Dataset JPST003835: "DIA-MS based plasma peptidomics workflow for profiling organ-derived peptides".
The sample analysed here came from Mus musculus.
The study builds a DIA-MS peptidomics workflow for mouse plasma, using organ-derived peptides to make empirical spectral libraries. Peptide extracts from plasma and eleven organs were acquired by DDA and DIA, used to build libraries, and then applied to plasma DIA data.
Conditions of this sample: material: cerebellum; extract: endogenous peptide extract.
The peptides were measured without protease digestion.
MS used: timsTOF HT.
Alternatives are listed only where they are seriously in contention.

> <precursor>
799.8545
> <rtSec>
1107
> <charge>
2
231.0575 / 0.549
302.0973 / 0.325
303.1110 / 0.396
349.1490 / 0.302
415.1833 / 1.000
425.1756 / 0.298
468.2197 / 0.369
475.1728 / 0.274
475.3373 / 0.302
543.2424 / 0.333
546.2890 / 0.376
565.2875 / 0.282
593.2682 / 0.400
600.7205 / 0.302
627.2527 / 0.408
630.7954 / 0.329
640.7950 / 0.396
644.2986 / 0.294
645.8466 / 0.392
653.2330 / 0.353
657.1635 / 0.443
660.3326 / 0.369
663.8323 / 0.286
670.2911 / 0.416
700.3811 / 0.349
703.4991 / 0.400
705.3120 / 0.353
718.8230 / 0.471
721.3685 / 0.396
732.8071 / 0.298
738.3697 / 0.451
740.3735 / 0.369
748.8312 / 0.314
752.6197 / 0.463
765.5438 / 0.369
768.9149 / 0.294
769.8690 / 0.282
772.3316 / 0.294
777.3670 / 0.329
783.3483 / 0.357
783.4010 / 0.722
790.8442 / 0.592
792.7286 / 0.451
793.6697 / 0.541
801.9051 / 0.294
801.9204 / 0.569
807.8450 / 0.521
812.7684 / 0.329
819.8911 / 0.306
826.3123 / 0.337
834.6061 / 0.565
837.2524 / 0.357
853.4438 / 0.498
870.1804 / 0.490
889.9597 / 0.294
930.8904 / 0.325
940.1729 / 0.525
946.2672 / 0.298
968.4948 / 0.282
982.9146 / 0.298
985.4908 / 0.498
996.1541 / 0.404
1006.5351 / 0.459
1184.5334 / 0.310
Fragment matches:
y11+ 1184.5334
b2+ 231.0575
b3+ 302.0973
b4+ 415.1833
b5+ 543.2424
b6+ 644.2986
y12-NH3++ 640.7950
b6-NH3+ 627.2527
b8-NH3+ 783.3483
p-H2O++ 790.8442
Likeliest peptide: DDAIQTGVDNPGHPY
Match confidence: high
Modified residues: none; Intensity explained: 18%; Bond coverage: 5 of 14; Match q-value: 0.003; Source protein: Creatine kinase B-type (Ckb, Q04447); Protein positions: 54-68; Organism: Mus musculus; Order taken from the database: G7-Y15